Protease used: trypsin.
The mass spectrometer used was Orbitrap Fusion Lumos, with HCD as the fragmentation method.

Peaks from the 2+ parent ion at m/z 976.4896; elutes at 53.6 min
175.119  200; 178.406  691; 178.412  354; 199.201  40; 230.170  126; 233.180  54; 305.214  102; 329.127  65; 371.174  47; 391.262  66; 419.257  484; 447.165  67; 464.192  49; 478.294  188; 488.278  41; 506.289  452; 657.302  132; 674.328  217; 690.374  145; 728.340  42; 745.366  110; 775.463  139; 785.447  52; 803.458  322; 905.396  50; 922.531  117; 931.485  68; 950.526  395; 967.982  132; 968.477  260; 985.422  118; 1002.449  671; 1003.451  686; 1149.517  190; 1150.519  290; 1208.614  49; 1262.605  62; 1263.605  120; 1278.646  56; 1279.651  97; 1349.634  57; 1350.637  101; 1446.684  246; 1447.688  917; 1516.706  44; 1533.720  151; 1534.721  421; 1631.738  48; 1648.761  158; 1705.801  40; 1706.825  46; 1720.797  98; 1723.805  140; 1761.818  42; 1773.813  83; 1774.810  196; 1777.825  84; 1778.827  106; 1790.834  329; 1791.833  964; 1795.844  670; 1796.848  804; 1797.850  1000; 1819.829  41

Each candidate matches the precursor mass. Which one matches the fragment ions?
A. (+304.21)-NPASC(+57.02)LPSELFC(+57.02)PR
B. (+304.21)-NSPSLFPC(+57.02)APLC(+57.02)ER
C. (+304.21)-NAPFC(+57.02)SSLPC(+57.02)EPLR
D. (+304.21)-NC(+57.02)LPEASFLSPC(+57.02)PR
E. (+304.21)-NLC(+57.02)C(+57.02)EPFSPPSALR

Choose B, (+304.21)-NSPSLFPC(+57.02)APLC(+57.02)ER.

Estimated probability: 0.99
Fragment annotation: 175.119 = y1, 305.214 = whole tag, 329.127 = internal-PC(+57.02)A, 371.174 = internal-PLC(+57.02), 391.262 = a1, 419.257 = b1, 447.165 = y3-NH3, 464.192 = y3, 478.294 = a2, 488.278 = b2-H2O, 506.289 = b2, 657.302 = y5-NH3, 674.328 = y5, 690.374 = b4, 728.340 = y6-NH3, 745.366 = y6, 775.463 = a5, 785.447 = b5-H2O, 803.458 = b5, 905.396 = y7, 922.531 = a6, 950.526 = b6, 967.982 = p-NH3^2, 968.477 = p-NH3^2 M+1, 985.422 = y8-NH3, 1002.449 = y8, 1003.451 = y8 M+1, 1149.517 = y9, 1262.605 = y10, 1278.646 = b9, 1349.634 = y11, 1446.684 = y12, 1533.720 = y13